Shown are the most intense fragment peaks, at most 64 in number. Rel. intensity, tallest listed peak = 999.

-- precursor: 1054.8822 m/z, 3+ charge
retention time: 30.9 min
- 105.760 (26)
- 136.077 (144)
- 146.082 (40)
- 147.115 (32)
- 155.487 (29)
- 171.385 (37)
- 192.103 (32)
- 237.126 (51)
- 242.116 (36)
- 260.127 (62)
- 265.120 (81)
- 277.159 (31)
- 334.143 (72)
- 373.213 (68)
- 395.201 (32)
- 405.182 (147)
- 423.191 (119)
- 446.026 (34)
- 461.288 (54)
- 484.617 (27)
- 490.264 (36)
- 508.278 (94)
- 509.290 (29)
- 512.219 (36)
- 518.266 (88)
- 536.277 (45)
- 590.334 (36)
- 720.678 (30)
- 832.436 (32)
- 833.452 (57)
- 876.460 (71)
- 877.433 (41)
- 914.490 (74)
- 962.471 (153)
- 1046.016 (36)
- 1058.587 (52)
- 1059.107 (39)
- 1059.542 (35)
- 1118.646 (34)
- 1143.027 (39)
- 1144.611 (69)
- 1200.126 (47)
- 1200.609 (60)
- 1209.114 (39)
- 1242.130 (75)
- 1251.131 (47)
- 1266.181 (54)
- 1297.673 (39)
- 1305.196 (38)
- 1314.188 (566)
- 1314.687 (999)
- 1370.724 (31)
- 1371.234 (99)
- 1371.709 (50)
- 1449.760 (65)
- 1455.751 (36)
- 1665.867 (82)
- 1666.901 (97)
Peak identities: 1314.69 y23^2 M+1, 1314.19 y23^2, 405.18 b4-H2O, 136.08 Y immonium, 423.19 b4, 1371.23 y24^2 M+1, 508.28 a5, 518.27 b5-H2O, 1665.87 y14, 265.12 b2, 334.14 b3-H2O, 1144.61 y20^2, 373.21 internal-TSAL, 1449.76 y26^2, 260.13 internal-TSA, 833.45 y14^2, 461.29 y3, 1058.59 y18^2, 237.13 a2, 1200.13 y21-NH3^2, 536.28 b5, 1297.67 y10, 1305.20 y23-H2O^2, 242.12 internal-TSA-H2O, 490.26 y7-NH3^2, 1455.75 y12, 590.33 y4, 147.12 y1, 1370.72 y24^2
Proposed peptides:
1. YTSALPNQGDLSLHPIGTGPFMFKEWKK (90%)
Formula: C147H220N36O40S | Error: +7.6 ppm | Bond coverage: 11 of 27 | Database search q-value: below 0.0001 | Protein match: Heme-binding protein A (DEACI_2838, A0A8S0Y3K4) | Protein positions: 209-236 | Species: Acididesulfobacillus acetoxydans | Stretches of unproven order: Y1-T2, S3-A4, P6-Q8, G9-D10, L11-H14, P15-I16, G17-T18, G19-K24, W26-K27

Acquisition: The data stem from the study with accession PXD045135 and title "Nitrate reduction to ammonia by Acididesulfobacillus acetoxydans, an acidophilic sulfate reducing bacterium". The sample derives from Acididesulfobacillus acetoxydans. Sample conditions: strain: DSM 29876; material: cells; medium: anoxic basal medium with glycerol and yeast extract; time: mid-exponential phase; treatment: nitrate as electron acceptor (20 mM nitrate). Digestion protease: trypsin. Peptides were fragmented with HCD and the spectra were recorded on Orbitrap Exploris 480.